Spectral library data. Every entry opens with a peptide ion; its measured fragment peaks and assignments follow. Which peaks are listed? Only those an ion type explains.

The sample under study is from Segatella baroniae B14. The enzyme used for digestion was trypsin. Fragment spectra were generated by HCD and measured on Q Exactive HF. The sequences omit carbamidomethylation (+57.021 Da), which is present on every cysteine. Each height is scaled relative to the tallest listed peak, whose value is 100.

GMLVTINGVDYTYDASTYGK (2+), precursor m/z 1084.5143
161.074: 19 [a2]
189.069: 26 [b2]
204.134: 15 [y2]
302.153: 72 [b3]
367.197: 12 [y3]
373.226: 10 [a4]
380.145: 8 [DYT internal]
401.222: 11 [b4]
468.245: 25 [y4]
484.256: 25 [b5-18]
502.272: 18 [b5]
555.277: 41 [y5]
597.342: 15 [b6-18]
626.313: 42 [y6]
741.341: 35 [y7]
904.399: 36 [y8]
1005.448: 41 [y9]
1168.514: 37 [y10]
1283.543: 88 [y11]
1382.609: 21 [y12]
1439.629: 72 [y13]
1536.645: 23 [y14-17]
1553.673: 100 [y14]
1666.749: 35 [y15]
1750.767: 12 [y16-17]
1767.806: 54 [y16]
Chance of being right: 0.99

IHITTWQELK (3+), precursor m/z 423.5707
101.071: 6 [imm Q]
110.071: 15 [imm H]
129.102: 21 [y1-18]
130.086: 17 [y1-17]
147.113: 28 [y1]
159.091: 100 [imm W]
215.139: 5 [IT internal]
223.155: 12 [a2]
240.097: 8 [QE-18 internal]
251.150: 60 [b2]
258.108: 7 [QE internal]
260.196: 23 [y2]
334.187: 5 [HIT-18 internal]
343.678: 5 [y5-17(2+)]
352.197: 4 [HIT internal]
364.233: 29 [b3]
371.229: 17 [y3-18]
389.238: 9 [y3]
447.271: 10 [b4-18]
453.245: 4 [HITT internal]
465.282: 8 [b4]
499.287: 17 [y4-18]
500.271: 40 [y4-17]
517.297: 23 [y4]
548.318: 12 [b5-18]
566.329: 7 [b5]
703.375: 10 [y5]
Chance of being right: 0.99

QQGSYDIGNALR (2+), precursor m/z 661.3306
101.072: 11 [a1]
136.076: 27 [imm Y]
175.119: 23 [y1]
239.114: 23 [b2-18]
240.098: 40 [b2-17]
257.125: 8 [b2]
297.119: 13 [b3-17]
359.239: 8 [y3]
384.152: 15 [b4-17]
423.151: 8 [GSYD internal]
473.284: 8 [y4]
530.305: 75 [y5]
643.394: 67 [y6]
652.324: 100 [p-18(2+)]
758.417: 63 [y7]
921.481: 28 [y8]
1008.516: 14 [y9]
1065.534: 72 [y10]
Chance of being right: 0.99

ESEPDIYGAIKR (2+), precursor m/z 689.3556
102.056: 27 [a1]
136.076: 9 [imm Y]
175.119: 24 [y1]
189.087: 7 [a2]
199.072: 33 [b2-18]
213.087: 43 [PD internal]
217.082: 10 [b2]
303.214: 7 [y2]
326.172: 17 [PDI internal]
328.115: 19 [b3-18]
410.757: 10 [y7(2+)]
416.299: 8 [y3]
487.336: 7 [y4]
516.797: 100 [y9(2+)]
540.193: 11 [b5-18]
544.358: 55 [y5]
572.313: 19 [y10-18(2+)]
680.351: 16 [p-18(2+)]
707.421: 87 [y6]
820.506: 34 [y7]
935.535: 23 [y8]
1032.586: 98 [y9]
Chance of being right: 0.99